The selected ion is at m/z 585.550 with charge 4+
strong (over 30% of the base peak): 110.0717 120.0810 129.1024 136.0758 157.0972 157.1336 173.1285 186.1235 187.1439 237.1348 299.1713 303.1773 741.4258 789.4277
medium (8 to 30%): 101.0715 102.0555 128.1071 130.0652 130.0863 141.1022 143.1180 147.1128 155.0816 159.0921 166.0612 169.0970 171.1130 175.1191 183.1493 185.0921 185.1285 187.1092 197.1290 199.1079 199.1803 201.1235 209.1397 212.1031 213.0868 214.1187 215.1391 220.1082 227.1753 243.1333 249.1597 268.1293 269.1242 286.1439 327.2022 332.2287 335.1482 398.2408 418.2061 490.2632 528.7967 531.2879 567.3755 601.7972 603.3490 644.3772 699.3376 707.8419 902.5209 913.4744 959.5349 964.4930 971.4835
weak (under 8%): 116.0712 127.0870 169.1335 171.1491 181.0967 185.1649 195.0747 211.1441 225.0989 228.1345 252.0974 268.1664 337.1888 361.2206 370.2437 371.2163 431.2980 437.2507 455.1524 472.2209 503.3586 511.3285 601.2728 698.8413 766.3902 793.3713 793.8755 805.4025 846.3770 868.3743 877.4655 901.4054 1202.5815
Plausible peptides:
#1 AINVLLEGN(deam)PDTHSWEMVGKK | 70%
#2 AINVLLEGNPDTHSWEMVGKK isolated at M+1 | 30%
Protein match: Ubiquitin-associated protein 2-like (UBAP2L, Q14157)
Location: 82-102
Observed mass: 2338.171 Da
Annotation for the leading candidate: 147.11 y1, 332.23 y3, 431.30 y4, 877.47 y7, 964.49 y8, 601.80 y10^2, 707.84 y12^2, 793.88 y14^2, 971.48 y17^2, 185.13 b2, 299.17 b3, 398.24 b4, 511.33 b5, 129.10 y1-H2O, 130.09 y1-NH3, 337.19 y6-H2O^2, 698.84 y12-H2O^2, 699.34 y12-NH3^2, 157.13 a2, 370.24 a4, 327.20 internal INV, 102.06 imm E, 110.07 imm H, 159.09 imm W

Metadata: Taxon: Homo sapiens. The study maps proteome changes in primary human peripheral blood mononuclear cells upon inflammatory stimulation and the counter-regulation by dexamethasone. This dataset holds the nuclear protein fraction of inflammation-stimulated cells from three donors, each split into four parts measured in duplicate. Sample details: material: peripheral blood mononuclear cells; treatment: inflammatory stimulation; extract: nuclear proteins; method: Q Exactive LC-MS/MS. Proteins were subjected to digestion with trypsin. The peptide ions were fragmented by HCD.